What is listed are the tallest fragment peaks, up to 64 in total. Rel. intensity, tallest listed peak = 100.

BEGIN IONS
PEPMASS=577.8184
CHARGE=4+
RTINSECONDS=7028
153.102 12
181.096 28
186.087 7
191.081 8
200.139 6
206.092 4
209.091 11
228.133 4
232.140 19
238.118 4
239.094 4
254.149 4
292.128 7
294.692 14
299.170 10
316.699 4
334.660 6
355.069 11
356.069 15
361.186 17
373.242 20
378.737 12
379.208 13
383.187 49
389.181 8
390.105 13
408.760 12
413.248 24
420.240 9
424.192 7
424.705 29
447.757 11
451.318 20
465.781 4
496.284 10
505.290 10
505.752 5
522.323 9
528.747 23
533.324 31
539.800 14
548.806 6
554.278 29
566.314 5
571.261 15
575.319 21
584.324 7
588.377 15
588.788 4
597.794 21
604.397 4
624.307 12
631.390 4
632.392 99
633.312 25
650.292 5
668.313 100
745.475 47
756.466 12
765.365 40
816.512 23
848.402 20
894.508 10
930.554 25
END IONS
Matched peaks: 451.318 is y1 | 588.377 is y2 | 294.692 is y2 2+ | 756.466 is y4 | 378.737 is y4 2+ | 505.752 is y6 2+ | 554.278 is y7 2+ | 597.794 is y8 2+ | 633.312 is y9 2+ | 420.240 is b1 | 533.324 is b2 | 632.392 is b3 | 745.475 is b4 | 816.512 is b5 | 930.554 is b6 | 413.248 is y5-H3PO4 2+ | 505.290 is y7-H3PO4 2+ | 548.806 is y8-H3PO4 2+ | 588.788 is y8-H2O 2+ | 584.324 is y9-H3PO4 2+ | 624.307 is y9-H2O 2+ | 604.397 is a3 | 186.087 is int AN | 200.139 is int NL-CO | 228.133 is int NL | 299.170 is int LAN
Hits:
- [TMTpro]-DLVLANLASPSS[Phospho]PAHK[TMTpro] - 95%
Mods: a TMTpro tag on the N-terminus, phosphorylation on S12 and a TMTpro tag on K16
Chemical formula: C87[13C]14H169N22[15N]4O32P
Intensity explained: 45%
Backbone bonds with an ion: 13 of 15
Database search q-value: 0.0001
Residues whose order the peaks leave open: S11-S12, P13-A14

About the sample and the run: Recorded for this sample: fraction: 1. Cleaved with trypsin. Fragment ions were generated by HCD.